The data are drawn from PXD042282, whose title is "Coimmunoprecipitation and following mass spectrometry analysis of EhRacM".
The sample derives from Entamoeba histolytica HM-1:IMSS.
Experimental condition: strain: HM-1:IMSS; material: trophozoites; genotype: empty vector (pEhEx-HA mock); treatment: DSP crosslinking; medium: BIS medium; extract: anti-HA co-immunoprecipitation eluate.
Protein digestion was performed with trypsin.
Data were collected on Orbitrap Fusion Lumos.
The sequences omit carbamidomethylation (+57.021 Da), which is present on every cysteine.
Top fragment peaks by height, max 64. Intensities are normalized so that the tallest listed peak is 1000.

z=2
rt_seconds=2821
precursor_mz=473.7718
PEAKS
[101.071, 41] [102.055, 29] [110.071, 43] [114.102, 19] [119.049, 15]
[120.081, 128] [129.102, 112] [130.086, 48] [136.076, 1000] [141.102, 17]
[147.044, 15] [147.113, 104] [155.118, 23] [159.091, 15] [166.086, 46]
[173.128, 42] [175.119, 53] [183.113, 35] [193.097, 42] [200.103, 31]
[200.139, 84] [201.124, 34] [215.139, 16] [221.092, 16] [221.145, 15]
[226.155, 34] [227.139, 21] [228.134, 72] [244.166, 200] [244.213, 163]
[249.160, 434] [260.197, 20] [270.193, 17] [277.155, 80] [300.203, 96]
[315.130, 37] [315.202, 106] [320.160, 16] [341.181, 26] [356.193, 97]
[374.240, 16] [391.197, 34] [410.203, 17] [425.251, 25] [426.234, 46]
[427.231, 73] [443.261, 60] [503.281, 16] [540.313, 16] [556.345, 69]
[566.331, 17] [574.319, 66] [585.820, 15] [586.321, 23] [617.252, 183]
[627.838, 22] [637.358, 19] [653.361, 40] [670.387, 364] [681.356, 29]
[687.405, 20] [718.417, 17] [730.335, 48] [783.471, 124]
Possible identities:
  YLNIQAPK: near certain
Mods: none
Formula: C44H71N11O12
Monoisotopic mass: 945.5284 Da
Matched intensity: 69%
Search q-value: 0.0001
Protein's organism: Entamoeba histolytica
Precursor neutral mass: 945.529 Da
Residues whose order the peaks leave open: none
Annotation: 101.071: imm Q | 129.102: y1-H2O | 130.086: y1-NH3 | 136.076: imm Y | 147.113: y1 | 200.103: int QA | 200.139: int LN-CO | 226.155: y2-H2O | 227.139: y2-NH3 | 228.134: int LN | 244.166: y2 | 249.160: a2 | 277.155: b2 | 315.202: y3 | 356.193: int NIQ | 391.197: b3 | 425.251: y4-H2O | 426.234: y4-NH3 | 427.231: int NIQA | 443.261: y4 | 556.345: y5 | 653.361: y6-NH3 | 670.387: y6 | 783.471: y7
Apparently also in the isolation window: TRDEDIIAENIK [z=3] - 260.197: y2 | 374.240: y3 | 503.281: y4 | 574.319: y5 | 617.252: b5 | 687.405: y6 | 730.335: b6